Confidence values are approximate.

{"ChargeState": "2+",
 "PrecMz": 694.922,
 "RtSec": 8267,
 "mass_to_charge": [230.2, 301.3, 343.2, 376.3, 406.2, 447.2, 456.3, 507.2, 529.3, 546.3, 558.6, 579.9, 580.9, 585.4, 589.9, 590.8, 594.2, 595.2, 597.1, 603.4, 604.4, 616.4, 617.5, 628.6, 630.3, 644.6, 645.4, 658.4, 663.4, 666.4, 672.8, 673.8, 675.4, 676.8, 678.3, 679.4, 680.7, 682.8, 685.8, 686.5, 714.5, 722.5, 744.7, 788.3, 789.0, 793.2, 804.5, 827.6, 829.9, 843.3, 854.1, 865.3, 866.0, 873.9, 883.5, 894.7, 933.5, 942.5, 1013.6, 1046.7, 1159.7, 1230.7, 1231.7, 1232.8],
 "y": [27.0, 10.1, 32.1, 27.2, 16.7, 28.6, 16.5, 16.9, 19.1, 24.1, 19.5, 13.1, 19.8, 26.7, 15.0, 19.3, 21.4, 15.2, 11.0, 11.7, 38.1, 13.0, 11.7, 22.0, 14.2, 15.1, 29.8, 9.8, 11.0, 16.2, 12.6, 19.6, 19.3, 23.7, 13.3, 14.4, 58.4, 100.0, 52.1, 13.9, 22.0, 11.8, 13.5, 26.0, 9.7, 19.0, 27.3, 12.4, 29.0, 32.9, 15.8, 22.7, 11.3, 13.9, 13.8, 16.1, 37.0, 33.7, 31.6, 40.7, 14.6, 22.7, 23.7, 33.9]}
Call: (tmt)-LLEEEVAK(tmt) - 99%
Modified residues: a TMT 6/10/11-plex tag on the N-terminus and a TMT 6/10/11-plex tag on K8
Molecular formula: C57[13C]8H111N11[15N]2O19
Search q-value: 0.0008
From protein: Golgin B1 (Golgb1, G3V6A8)
Residues: 1863-1870
Neutral mass: 1387.829 Da
Order not fixed by the main ion series: none
Marked peaks:
- y1, 376.3
- y2, 447.2
- y3, 546.3
- y4, 675.4
- y5, 804.5
- y6, 933.5
- y7, 1046.7
- b1, 343.2
- b2, 456.3
- b3, 585.4
- b4, 714.5
- b5, 843.3
- b6, 942.5
- b7, 1013.6
- y3-NH3, 529.3
- y4-NH3, 658.4
- parent-H2O^2+, 685.8

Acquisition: organism=Rattus norvegicus. Sample conditions: strain: Han Wistar (RjHan:WI); time: 12 weeks on diet; diet: CDAA and CSAA animals mixed in one TMT plex. Enzymatic digestion was performed using trypsin. Instrument: Orbitrap Fusion Lumos, CID. MS2 resolution: low (0.5 m/z tolerance).